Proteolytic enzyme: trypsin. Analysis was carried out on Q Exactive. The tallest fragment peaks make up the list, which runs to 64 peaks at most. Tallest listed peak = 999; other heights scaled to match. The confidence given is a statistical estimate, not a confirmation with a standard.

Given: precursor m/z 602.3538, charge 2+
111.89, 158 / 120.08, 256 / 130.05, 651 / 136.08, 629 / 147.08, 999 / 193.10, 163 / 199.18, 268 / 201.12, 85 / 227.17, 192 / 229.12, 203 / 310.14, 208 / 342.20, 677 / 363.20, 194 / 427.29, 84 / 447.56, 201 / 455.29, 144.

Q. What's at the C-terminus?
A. Glutamine, written Q.

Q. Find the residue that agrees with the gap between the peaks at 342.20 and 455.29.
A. Difference 113.09, in line with leucine or isoleucine (L/I) (residue mass 113.08).

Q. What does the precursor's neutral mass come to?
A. Taking the proton mass 1.00728 off the m/z and then multiplying by 2 gives 1202.693 Da.

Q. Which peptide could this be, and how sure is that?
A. ILDILVGLGYQ
Match probability: 0.99

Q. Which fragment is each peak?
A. y1 = 147.08, b3 = 342.20, y1-NH3 = 130.05, imm. Y = 136.08, a2 = 199.18, y2 = 310.14, internal LD = 229.12, b2 = 227.17, b4 = 455.29, internal LD-CO = 201.12, a4 = 427.29